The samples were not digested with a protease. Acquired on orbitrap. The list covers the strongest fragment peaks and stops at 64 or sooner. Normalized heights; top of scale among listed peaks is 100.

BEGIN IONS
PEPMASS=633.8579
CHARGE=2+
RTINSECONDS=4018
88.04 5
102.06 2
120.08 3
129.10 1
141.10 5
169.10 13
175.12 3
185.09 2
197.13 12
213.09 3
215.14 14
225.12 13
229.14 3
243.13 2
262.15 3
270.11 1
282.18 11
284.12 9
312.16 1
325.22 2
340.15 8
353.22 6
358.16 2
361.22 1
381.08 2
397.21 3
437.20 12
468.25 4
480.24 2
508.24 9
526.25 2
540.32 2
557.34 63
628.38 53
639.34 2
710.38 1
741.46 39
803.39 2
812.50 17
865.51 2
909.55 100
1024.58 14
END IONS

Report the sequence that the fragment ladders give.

The precursor has m/z 633.8579 and charge 2+, which gives a neutral mass of 1265.701 Da.

y ladder as read from the C-terminus, with water plus a proton (19.018) as the base:
y1 175.12: +156.10 = R
y2 262.15: +87.03 = S
y3 361.22: +99.07 = V
y5 557.34: +196.12 = possibly P + V
y6 628.38: +71.04 = A
y7 741.46: +113.08 = L/I
y8 812.50: +71.04 = A
y9 909.55: +97.05 = P
y10 1024.58: +115.03 = D
From the final y ion to the whole peptide (MH+): 242.13 = possibly E + L/I, or K + N

b series, reading in from the N-terminus, initial value a proton (1.007):
b2 243.13: +242.12 = possibly E + L/I, or K + N
b3 358.16: +115.03 = D
b5 526.25: +168.09 = possibly A + P
b6 639.34: +113.09 = L/I
b7 710.38: +71.04 = A

What the steps support is <gap 242.12>DPALA<gap 196.12>VSR; they leave the rest open. L is written for L/I.

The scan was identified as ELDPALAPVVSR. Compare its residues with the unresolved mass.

- EL: calculated 242.127, observed 242.12
- PV: calculated 196.121, observed 196.12
The whole peptide comes to 1265.698 Da, against 1265.701 measured.

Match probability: 99%
Explained peaks: y(1) +R (175.12), y(2) +S (262.15), y(3) +V (361.22), y(5) +PV (557.34), y(6) +A (628.38), y(7) +L (741.46), y(8) +A (812.50), y(9) +P (909.55), y(10) +D (1024.58), b(2) +EL (243.13), b(3) +D (358.16), b(5) +PA (526.25), b(6) +L (639.34), b(7) +A (710.38), y(5)-NH3 (540.32), b(2)-H2O (225.12), b(3)-H2O (340.15), b(4)-H2O (437.20), b(5)-H2O (508.24), a(1) (102.06), a(2) (215.14), internal PA-CO (141.10), internal PA (169.10), internal DP-CO (185.09), internal PV (197.13), internal DP (213.09), internal PAL (282.18), internal DPA (284.12), internal PALA (353.22), internal LDPA (397.21), imm. D (88.04)